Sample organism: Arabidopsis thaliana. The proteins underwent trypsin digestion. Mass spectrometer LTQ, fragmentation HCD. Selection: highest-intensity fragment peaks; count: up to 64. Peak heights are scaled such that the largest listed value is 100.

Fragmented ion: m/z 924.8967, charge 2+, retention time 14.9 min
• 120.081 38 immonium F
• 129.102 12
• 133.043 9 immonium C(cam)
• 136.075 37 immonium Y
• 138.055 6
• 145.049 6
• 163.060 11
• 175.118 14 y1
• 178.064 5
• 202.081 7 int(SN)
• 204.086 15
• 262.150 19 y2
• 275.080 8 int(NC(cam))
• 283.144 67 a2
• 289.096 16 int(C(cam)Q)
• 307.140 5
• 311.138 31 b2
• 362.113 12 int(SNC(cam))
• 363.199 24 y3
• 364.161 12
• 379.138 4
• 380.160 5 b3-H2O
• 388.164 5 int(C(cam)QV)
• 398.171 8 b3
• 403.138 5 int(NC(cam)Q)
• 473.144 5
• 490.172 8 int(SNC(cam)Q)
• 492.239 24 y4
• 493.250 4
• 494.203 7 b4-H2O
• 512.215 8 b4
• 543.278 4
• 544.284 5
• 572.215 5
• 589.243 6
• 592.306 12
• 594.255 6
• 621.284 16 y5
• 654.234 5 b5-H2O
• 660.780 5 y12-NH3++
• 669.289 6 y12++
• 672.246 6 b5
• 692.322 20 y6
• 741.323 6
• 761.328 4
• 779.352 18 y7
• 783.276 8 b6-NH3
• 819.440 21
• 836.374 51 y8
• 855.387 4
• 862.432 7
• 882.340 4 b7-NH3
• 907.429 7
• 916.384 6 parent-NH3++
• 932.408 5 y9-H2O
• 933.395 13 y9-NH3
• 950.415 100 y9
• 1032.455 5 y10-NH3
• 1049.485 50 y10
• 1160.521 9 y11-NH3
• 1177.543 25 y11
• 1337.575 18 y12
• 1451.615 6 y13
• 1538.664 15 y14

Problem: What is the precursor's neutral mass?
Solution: 1847.779 Da, i.e. (m/z − 1.00728) × 2.

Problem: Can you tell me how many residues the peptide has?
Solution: It contains 16 residues.

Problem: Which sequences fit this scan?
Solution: FYSNC(cam)QVNGSAEETSR (0.99)

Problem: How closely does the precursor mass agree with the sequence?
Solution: Error in ppm: +2.4 (calculated m/z 924.8945).

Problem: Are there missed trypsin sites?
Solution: It has none.